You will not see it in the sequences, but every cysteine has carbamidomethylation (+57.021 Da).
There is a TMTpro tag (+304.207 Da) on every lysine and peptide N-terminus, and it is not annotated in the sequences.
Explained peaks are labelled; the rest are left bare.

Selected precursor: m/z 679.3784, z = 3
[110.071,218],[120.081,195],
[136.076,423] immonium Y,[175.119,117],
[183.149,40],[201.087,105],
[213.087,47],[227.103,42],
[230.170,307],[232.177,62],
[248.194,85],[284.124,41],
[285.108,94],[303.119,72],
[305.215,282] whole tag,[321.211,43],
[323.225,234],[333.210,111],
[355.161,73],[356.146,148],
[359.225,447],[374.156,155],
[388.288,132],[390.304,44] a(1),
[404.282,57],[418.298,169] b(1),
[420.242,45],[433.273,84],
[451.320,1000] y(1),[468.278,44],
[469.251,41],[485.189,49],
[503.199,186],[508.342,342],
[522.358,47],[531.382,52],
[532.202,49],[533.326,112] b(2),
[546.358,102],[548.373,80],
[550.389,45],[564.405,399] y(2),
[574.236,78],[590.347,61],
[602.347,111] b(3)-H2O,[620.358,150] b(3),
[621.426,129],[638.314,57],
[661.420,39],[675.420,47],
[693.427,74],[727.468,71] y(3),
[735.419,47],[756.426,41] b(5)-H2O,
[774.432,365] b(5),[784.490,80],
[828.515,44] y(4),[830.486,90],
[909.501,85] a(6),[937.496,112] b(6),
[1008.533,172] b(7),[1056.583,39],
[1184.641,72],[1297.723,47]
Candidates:
1) LDSPGYAAETYLK: high, 99%
PTMs: only the fixed ones | Formula: C81[13C]14H148N16[15N]4O28 | Precursor mass error: +0.5 ppm | Cleavages seen: 10 of 12 | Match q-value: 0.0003 | Protein match: Intraflagellar transport protein 122 homolog (Ift122, Q6NWV3) | Residues: 759-771 | Organism: Mus musculus | Order taken from the database: P4-G5, A8-E9

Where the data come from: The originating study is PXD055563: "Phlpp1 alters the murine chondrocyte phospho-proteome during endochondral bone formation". In terms of species, the sample is from Mus musculus. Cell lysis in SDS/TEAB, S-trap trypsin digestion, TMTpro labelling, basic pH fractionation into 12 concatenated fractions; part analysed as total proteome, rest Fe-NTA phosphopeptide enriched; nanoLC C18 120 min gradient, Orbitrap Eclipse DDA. Experimental condition: material: chondrocytes; extract: total protein (unenriched); fraction: 04. Digest: trypsin.